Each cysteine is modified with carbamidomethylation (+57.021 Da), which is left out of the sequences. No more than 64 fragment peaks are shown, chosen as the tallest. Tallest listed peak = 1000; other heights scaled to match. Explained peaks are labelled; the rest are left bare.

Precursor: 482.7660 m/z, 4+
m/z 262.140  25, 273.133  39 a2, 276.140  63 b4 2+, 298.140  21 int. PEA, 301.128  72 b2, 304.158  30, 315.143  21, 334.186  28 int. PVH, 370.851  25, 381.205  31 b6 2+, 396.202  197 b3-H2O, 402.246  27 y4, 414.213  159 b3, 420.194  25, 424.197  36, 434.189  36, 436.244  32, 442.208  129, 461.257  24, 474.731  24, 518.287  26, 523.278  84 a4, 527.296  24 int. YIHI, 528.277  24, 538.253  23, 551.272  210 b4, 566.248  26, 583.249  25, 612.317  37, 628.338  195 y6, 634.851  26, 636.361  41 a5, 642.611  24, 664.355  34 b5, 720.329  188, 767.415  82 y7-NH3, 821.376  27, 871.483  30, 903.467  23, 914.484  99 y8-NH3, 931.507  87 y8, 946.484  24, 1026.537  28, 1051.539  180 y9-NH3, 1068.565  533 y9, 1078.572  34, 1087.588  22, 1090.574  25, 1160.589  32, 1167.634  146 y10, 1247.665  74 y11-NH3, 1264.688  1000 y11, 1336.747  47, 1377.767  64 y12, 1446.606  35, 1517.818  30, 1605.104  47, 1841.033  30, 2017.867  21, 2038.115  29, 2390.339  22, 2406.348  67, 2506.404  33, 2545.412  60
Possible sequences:
* HYIHIPVHFRPEAVGR	confident
Modifications: none
Chemical formula: C90H134N28O20
Precursor error: +1.0 ppm
Bond coverage: 9 of 15
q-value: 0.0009

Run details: Derived from Mus musculus. For digestion, trypsin was used. Spectra from timsTOF Pro. Fragment peaks have been charge-reduced to 1+ wherever their charge could be determined.